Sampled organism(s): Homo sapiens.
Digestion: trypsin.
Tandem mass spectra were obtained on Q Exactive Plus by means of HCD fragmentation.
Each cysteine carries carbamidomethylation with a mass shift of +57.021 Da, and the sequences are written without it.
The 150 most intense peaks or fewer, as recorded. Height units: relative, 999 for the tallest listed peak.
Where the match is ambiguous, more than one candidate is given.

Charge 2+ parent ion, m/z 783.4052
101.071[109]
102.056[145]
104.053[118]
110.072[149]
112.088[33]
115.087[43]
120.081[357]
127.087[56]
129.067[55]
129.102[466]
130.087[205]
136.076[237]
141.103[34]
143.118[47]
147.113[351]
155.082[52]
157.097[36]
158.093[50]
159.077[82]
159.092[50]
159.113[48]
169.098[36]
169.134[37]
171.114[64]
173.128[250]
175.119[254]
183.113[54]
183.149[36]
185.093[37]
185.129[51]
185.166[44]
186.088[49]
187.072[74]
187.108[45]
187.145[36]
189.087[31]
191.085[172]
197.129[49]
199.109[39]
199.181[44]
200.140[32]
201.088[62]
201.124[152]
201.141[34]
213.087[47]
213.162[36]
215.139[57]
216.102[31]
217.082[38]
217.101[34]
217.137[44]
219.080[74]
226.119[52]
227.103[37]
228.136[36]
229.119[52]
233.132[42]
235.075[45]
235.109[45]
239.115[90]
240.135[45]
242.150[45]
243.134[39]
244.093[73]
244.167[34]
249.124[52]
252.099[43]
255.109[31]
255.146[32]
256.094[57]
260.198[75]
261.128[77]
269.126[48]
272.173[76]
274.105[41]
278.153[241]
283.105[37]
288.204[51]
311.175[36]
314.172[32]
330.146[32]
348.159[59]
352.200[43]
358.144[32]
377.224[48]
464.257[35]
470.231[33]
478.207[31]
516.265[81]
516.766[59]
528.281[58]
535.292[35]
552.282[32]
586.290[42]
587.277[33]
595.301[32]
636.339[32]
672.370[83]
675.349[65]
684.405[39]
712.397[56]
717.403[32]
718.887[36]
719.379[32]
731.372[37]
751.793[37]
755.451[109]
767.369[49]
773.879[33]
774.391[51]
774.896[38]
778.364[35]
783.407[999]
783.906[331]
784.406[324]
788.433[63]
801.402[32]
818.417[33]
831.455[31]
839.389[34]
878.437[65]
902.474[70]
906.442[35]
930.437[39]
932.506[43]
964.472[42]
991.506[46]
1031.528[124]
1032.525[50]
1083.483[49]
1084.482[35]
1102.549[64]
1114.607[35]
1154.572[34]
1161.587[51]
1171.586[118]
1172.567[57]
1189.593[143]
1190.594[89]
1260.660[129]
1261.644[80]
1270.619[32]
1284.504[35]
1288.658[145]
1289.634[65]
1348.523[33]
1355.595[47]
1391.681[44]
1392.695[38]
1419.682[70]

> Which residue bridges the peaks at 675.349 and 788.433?
Gap of 113.084 observed, consistent with residue mass 113.084 for leucine or isoleucine (L/I).

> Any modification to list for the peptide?
No, there is none to report.

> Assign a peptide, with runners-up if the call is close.
ERIEFLNEASVMK
Confidence in the match: probable, 95%

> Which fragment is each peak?
a1 (102.056) | immonium M (104.053) | immonium R-NH3 (112.088) | immonium F (120.081) | y1-H2O (129.102) | y1-NH3 (130.087) | y1 (147.113) | y2-NH3 (261.128) | b2-NH3 (269.126) | y2 (278.153) | y3 (377.224) | y4 (464.257) | b8++ (516.265) | b8++ M+1 (516.766) | b4 (528.281) | y5 (535.292) | b10-H2O++ (586.290) | b10++ (595.301) | b5 (675.349) | y12++ (718.887) | p-H2O++ (774.391) | p-H2O++ M+1 (774.896) | y7 (778.364) | p++ (783.407) | p++ M+1 (783.906) | p++ M+2 (784.406) | b6 (788.433) | b7 (902.474) | b8 (1031.528) | b8 M+1 (1032.525) | b9 (1102.549) | a10 (1161.587) | b10-H2O (1171.586) | b10-NH3 (1172.567) | b10 (1189.593) | b10 M+1 (1190.594) | a11 (1260.660) | b11 (1288.658) | b12 (1419.682)